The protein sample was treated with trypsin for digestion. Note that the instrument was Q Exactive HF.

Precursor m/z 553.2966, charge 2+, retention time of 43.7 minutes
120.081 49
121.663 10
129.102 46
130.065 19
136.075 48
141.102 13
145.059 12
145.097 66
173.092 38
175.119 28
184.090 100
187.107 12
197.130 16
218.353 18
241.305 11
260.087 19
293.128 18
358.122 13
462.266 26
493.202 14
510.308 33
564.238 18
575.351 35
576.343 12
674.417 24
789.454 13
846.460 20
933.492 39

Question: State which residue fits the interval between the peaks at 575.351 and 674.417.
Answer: The spacing of 99.066 matches valine (V), whose residue mass is 99.068.

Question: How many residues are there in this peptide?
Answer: 11 amino acid residues.

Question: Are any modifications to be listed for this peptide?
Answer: No.

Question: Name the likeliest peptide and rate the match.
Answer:
  TASGDVITVSR, probability 0.99

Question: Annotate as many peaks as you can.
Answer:
145.097,a2
173.092,b2
175.119,y1
260.087,internal SGD
462.266,y4
575.351,y5
674.417,y6
789.454,y7
846.460,y8
933.492,y9